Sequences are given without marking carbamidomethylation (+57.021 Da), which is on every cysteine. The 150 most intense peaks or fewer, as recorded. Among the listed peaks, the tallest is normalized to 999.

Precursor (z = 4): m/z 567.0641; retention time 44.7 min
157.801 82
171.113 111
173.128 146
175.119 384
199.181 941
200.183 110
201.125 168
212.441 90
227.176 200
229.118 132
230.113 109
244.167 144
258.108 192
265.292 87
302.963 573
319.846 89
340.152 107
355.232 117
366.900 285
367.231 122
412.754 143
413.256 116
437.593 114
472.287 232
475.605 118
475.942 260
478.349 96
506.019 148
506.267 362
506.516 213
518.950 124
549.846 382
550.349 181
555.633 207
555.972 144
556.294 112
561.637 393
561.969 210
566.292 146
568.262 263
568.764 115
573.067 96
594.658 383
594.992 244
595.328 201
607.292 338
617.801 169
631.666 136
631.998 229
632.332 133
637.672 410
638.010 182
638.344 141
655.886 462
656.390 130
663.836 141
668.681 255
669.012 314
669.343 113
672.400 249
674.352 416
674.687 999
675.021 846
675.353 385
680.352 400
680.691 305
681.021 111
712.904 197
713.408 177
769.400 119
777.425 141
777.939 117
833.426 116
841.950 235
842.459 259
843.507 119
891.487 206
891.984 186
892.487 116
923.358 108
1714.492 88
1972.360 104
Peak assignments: y1 175.119, y9²⁺ 549.846, y9³⁺ 366.900, y11²⁺ 655.886, y11³⁺ 437.593, y12²⁺ 712.904, y12³⁺ 475.605, y13²⁺ 777.425, y14²⁺ 841.950, y14³⁺ 561.637, y15²⁺ 891.487, y15³⁺ 594.658, y16³⁺ 637.672, y17³⁺ 680.352, b2 227.176, b3 355.232, y14-NH3²⁺ 833.426, a2 199.181, int. EV-CO 201.125, int. EV 229.118, int. QE-CO 230.113, int. QE 258.108, a2+i 200.183, y9³⁺+i 367.231, y9²⁺+i 550.349, y14³⁺+i 561.969, y15³⁺+i 594.992, y15³⁺+2i 595.328, y16³⁺+i 638.010, y16³⁺+2i 638.344, y11²⁺+i 656.390, y17³⁺+i 680.691, y17³⁺+2i 681.021, y12²⁺+i 713.408, y14²⁺+i 842.459, y15²⁺+i 891.984, y15²⁺+2i 892.487
Peptide call: IIQEVEENPDLRKGEIARR
Conf.: confident
Formula: C96H165N31O32 | Calculated monoisotopic mass: 2264.2237 Da | Precursor error: +1.6 ppm | Cleavages seen: 9 of 18 | Neutral mass: 2264.227 Da | Residues whose order the peaks leave open: P9-D10, L11-R18

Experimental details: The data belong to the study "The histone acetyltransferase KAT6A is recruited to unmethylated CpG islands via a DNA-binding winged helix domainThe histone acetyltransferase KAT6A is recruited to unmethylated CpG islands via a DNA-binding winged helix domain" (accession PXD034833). This sample is of Homo sapiens origin. Proteins were subjected to digestion with trypsin. Acquired on Q Exactive HF with HCD.